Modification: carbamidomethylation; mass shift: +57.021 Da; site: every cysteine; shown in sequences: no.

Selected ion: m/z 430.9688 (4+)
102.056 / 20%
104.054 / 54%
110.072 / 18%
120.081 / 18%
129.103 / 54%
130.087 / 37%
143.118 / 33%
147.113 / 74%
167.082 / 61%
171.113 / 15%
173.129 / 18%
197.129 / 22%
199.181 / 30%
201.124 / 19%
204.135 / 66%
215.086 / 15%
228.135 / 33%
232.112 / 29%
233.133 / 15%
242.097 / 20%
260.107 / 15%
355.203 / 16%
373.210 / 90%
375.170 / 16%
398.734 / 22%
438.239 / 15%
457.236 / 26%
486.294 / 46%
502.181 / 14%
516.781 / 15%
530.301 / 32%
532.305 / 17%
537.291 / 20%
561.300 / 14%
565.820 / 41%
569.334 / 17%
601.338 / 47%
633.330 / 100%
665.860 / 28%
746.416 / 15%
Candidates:
#1 QMMEAATRQIEERK: 0.99
Mods: none
Molecular formula: C69H121N23O24S2
Precursor error: +3.8 ppm
Cleavages seen: 7 of 13
Source protein: U4/U6 small nuclear ribonucleoprotein Prp3 (PRPF3, O43395)
Position in protein: 144-157
Protein's organism: Homo sapiens
Assigned peaks: 102.056 [imm E], 104.054 [imm M], 129.103 [y1-H2O], 130.087 [y1-NH3], 147.113 [y1], 232.112 [a2], 242.097 [b2-H2O], 260.107 [b2], 502.181 [b4-H2O], 530.301 [y8^2], 561.300 [y4], 565.820 [y9^2], 601.338 [y10^2], 665.860 [y11^2]

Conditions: This one is from Homo sapiens. Conditions of this sample: material: colorectal tissue, microdissected cells (FFPE); clinical group: cancer. Digestion: trypsin. The method of fragmentation was HCD.